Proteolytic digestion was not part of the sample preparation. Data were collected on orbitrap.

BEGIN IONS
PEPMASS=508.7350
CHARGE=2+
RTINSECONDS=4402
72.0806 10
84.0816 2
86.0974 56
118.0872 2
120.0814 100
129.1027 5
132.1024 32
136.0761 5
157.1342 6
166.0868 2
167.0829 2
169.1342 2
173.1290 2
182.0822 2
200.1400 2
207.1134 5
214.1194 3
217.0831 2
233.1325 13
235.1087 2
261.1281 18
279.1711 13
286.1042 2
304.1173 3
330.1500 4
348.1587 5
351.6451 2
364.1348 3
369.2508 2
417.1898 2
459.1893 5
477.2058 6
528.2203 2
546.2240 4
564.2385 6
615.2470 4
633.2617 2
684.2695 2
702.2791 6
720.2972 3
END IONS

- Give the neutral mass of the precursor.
  1015.455 Da, i.e. (m/z − 1.00728) × 2.

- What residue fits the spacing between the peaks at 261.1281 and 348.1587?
  The interval measures 87.0306 and matches serine (S), residue mass 87.0320.

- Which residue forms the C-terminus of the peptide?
  L/I, leucine or isoleucine.

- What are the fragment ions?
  {"immonium F": 120.0814, "immonium L/I": 86.0974, "y1": 132.1024, "b2": 261.1281, "a2": 233.1325, "y2": 279.1711, "b4": 477.2058, "b5": 564.2385, "internal-SF-28": 207.1134, "b3": 348.1587, "b4-18": 459.1893, "b5-18": 546.2240, "b3-18": 330.1500, "internal-SES": 304.1173, "b7-18": 720.2972, "internal-SF": 235.1087, "internal-SES-18": 286.1042, "b6-18": 633.2617, "internal-SE": 217.0831}

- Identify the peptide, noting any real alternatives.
  M(ox)LSESSSFL [99%]